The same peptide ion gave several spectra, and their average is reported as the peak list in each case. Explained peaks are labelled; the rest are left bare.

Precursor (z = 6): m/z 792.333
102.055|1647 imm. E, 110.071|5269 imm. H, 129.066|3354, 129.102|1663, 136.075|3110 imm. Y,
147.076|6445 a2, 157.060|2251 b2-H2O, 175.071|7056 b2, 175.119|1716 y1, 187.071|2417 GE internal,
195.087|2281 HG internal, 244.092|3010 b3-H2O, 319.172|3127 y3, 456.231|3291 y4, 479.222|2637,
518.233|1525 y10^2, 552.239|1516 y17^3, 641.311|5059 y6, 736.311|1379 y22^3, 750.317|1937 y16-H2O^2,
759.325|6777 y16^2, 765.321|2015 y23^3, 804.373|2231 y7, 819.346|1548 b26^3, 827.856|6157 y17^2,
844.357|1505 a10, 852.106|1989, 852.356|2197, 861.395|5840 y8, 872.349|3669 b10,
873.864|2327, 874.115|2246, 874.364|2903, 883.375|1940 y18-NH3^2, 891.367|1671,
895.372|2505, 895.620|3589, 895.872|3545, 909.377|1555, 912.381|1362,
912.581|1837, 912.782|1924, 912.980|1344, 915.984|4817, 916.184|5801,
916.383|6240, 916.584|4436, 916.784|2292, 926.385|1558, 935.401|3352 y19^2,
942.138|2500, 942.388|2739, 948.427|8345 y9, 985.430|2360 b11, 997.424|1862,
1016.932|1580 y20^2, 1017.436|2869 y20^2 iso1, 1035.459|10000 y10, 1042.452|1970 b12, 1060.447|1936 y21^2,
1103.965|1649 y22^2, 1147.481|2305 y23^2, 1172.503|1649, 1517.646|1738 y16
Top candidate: SSSSGQHGSGLGESSGFGHHESSSGQSSSYSQHGSGSGHSSGYGQHGSR - 90%
Modifications: none
Molecular formula: C188H274N68O79
Explained intensity: 63%
Taxon: Homo sapiens
Stretches of unproven order: S3-G10, E13-Q26, S31-Q32, G34-H39, G44-Q45, G47-S48

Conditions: Species of origin: Homo sapiens. Fragmentation method: HCD.